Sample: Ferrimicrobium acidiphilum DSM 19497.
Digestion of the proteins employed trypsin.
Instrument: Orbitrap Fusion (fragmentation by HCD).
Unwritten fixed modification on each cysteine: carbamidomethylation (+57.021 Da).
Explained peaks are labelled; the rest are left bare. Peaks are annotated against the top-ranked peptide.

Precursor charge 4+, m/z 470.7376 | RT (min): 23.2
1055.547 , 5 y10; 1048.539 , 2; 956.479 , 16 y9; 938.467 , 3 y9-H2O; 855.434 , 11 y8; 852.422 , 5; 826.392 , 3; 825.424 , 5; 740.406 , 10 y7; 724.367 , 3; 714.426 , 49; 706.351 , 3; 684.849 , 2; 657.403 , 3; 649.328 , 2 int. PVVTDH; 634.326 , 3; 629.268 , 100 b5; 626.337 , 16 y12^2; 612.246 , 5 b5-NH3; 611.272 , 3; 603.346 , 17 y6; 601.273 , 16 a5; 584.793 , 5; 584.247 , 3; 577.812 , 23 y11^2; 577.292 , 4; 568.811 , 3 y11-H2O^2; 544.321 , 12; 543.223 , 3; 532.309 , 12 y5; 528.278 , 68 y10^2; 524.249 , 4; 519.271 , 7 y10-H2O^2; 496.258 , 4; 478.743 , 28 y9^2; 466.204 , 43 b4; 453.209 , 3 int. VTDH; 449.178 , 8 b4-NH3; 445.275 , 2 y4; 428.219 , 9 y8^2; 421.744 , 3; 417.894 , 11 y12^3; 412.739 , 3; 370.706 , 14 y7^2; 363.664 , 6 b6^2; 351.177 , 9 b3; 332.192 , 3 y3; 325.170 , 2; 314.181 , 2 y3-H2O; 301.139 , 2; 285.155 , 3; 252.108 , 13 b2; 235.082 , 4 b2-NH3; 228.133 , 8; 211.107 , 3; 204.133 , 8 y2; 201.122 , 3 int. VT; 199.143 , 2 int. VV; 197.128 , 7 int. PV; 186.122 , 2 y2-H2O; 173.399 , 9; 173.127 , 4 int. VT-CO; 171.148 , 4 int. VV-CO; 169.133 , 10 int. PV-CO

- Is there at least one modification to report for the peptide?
  The answer is no.

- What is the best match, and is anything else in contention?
  NHVDYPVVTDHASLQGK
Match probability: 0.99